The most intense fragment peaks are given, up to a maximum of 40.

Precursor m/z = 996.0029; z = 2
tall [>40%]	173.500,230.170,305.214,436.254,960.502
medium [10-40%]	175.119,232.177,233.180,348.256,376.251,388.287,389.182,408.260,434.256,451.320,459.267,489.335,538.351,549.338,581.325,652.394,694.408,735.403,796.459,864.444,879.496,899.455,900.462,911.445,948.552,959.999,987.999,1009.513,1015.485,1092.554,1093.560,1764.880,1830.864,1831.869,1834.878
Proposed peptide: (+304.21)-MLGEELDSC(+57.02)NSK(+304.21)
Certainty: 99%
Other possibilities: none
PTMs: a TMTpro tag on the N-terminus, carbamidomethylation on C9 and a TMTpro tag on K12; Elemental formula: C70[13C]14H141N17[15N]4O29S2; Calculated mass: 1989.9997 Da; Precursor mass error: -4.2 ppm; Explained intensity: 33%; Bond coverage: 8 of 11; Measured neutral mass: 1989.991 Da; Residues whose order the peaks leave open: G3-E4, L6-D7, S8-C9
Ions assigned:
tag ion 305.214
a1 408.260
b1 436.254
y1 451.320
y2 538.351
b2 549.338
y3 652.394
b4 735.403
b5 864.444
y5 899.455
b7 1092.554
b7 iso1 1093.560

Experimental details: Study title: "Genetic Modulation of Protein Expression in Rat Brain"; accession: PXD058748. Organism(s): Rattus norvegicus. Brain proteomes of two parental rat strains and 29 HXB/BXH recombinant inbred strains were profiled by TMT-based proteomics to map genetic regulation of protein expression. Runs are fractions of pooled TMT-labelled samples, so individual strains are mixed within each run. Experimental condition: material: whole brain. The digest was prepared with trypsin. Instrument: Orbitrap Fusion (fragmentation by HCD).